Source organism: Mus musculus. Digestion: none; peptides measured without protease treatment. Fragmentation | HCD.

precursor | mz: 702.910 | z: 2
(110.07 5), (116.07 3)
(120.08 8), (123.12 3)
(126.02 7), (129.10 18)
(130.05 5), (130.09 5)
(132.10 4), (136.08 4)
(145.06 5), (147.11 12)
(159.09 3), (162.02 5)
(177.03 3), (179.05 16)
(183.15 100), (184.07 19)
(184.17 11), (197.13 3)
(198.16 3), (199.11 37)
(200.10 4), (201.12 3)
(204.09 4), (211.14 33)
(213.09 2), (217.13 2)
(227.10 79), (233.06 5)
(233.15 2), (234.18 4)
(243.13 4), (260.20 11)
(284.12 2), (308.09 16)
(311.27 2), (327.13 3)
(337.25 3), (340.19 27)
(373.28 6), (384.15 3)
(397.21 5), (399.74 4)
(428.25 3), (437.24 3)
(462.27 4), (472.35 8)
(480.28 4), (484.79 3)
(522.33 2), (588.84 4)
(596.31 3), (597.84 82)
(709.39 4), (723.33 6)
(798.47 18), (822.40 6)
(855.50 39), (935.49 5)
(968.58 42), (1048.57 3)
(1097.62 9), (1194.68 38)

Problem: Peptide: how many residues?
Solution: It contains 13 residues.

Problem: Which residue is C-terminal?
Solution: Lysine, symbol K.

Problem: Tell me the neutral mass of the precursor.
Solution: 1403.805 Da, obtained as 2 × (m/z − 1.00728).

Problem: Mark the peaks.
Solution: 147.11 is y1, 260.20 is y2, 373.28 is y3, 472.35 is y4, 798.47 is y7, 399.74 is y7 2+, 855.50 is y8, 428.25 is y8 2+, 968.58 is y9, 484.79 is y9 2+, 1097.62 is y10, 1194.68 is y11, 597.84 is y11 2+, 211.14 is b2, 437.24 is b4, 129.10 is y1-H2O, 130.09 is y1-NH3, 588.84 is y11-H2O 2+, 183.15 is a2, 199.11 is internal-PE-CO, 227.10 is internal-PE, 243.13 is internal-EL, 327.13 is internal-PND, 340.19 is internal-IPE, 384.15 is internal-GPND, 397.21 is internal-PELG

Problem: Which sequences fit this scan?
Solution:
1. PIPELGPNDVLLK, 98%